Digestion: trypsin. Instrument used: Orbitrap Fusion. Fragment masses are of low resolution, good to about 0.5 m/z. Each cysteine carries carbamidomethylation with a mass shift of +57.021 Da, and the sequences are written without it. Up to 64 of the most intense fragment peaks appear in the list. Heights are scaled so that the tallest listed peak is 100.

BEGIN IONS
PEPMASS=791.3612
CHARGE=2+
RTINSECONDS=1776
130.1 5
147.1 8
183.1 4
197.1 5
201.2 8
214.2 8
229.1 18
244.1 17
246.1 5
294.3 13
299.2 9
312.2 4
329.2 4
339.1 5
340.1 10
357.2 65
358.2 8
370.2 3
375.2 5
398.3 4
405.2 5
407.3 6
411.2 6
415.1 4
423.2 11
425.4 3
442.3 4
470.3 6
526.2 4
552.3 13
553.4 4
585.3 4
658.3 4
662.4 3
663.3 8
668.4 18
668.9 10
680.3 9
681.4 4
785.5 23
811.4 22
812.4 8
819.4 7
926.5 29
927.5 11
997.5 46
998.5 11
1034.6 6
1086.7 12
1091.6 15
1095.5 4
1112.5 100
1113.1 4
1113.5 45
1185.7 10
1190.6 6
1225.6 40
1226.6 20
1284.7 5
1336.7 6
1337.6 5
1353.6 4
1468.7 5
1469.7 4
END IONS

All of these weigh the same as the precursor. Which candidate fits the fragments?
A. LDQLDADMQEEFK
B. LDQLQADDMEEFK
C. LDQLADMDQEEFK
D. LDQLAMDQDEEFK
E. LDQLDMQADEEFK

A, peptide LDQLDADMQEEFK.

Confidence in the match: secure, 99%
Annotation: 147.1 = y1 +K, 294.3 = y2 +F, 423.2 = y3 +E, 552.3 = y4 +E, 680.3 = y5 +Q, 811.4 = y6 +M, 926.5 = y7 +D, 997.5 = y8 +A, 1112.5 = y9 +D, 1225.6 = y10 +L, 1353.6 = y11 +Q, 1468.7 = y12 +D, 229.1 = b2 +LD, 357.2 = b3 +Q, 470.3 = b4 +L, 585.3 = b5 +D, 130.1 = y1-NH3, 405.2 = y3-H2O, 662.4 = y5-H2O, 663.3 = y5-NH3, 1095.5 = y9-NH3, 1336.7 = y11-NH3, 668.4 = y11-H2O++, 339.1 = b3-H2O, 340.1 = b3-NH3, 201.2 = a2, 329.2 = a3, 442.3 = a4, 358.2 = b3 isotope, 553.4 = y4 isotope, 681.4 = y5 isotope, 812.4 = y6 isotope, 927.5 = y7 isotope, 998.5 = y8 isotope, 1226.6 = y10 isotope, 1337.6 = y11-NH3 isotope, 1469.7 = y12 isotope